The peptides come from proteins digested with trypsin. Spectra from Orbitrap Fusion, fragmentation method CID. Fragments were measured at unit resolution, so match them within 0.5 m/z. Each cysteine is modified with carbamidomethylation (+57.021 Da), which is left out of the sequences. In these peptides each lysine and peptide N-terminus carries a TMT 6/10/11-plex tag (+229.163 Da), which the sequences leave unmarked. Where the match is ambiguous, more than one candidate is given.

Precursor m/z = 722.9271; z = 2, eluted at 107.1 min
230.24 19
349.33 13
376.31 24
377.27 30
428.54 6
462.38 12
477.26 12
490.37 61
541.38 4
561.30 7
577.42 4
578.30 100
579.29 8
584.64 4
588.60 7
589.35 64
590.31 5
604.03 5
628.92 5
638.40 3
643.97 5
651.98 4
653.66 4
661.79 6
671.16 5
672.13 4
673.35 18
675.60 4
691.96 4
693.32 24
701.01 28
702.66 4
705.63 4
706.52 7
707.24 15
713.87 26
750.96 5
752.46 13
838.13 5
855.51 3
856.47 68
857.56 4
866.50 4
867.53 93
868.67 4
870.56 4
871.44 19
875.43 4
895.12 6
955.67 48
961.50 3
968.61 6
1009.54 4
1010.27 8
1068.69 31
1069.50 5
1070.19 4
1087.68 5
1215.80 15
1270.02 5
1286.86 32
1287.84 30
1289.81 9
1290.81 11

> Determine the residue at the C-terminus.
K, lysine.

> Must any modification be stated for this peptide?
No, there is none to report.

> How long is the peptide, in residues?
8 residues long.

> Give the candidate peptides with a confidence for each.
{"FLVYDTTK": "99%"}

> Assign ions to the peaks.
376.31: y1, 477.26: y2, 578.30: y3, 693.32: y4, 856.47: y5, 955.67: y6, 1068.69: y7, 377.27: b1, 490.37: b2, 589.35: b3, 752.46: b4, 867.53: b5, 968.61: b6, 349.33: a1, 462.38: a2, 713.87: precursor-H2O^2+, 579.29: y3 isotope, 590.31: b3 isotope, 857.56: y5 isotope, 868.67: b5 isotope

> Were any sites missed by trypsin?
Missed cleavages: none.

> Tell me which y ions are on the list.
y1, y2, y3, y4, y5, y6 and y7.